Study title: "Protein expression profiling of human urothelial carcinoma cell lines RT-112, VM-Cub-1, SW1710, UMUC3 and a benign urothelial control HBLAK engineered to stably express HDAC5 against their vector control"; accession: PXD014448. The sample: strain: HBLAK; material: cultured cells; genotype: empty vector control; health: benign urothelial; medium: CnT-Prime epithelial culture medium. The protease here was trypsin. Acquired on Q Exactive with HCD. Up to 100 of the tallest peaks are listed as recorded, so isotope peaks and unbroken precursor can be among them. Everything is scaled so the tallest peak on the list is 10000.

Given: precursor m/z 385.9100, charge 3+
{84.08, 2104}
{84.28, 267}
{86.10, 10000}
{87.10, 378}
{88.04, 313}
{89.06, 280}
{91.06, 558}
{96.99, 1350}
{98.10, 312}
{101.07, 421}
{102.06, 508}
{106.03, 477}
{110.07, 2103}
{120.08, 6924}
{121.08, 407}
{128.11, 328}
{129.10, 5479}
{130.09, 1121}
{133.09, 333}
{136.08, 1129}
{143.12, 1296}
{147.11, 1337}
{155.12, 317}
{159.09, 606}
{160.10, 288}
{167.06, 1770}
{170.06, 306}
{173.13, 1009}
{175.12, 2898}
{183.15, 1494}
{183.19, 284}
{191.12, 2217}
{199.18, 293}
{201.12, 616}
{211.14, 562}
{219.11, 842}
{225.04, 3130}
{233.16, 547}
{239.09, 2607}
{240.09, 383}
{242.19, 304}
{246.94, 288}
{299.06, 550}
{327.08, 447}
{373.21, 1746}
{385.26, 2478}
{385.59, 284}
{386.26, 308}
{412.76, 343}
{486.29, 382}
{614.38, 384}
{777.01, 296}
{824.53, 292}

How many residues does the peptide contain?
The peptide is 10 residues long.

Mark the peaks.
147.11 y1 | 373.21 y3 | 486.29 y4 | 614.38 y5 | 824.53 y7 | 412.76 y7^2 | 219.11 b2 | 129.10 y1-H2O | 130.09 y1-NH3 | 191.12 a2 | 183.15 internal LP-CO | 211.14 internal LP | 242.19 internal IK | 84.08 imm(K-NH3) | 86.10 imm(L/I) | 102.06 imm(E) | 120.08 imm(F) | 87.10 imm(L/I)+i | 121.08 imm(F)+i

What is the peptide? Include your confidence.
AFLPIKLPEK
Conf.: firm
Not ruled out: none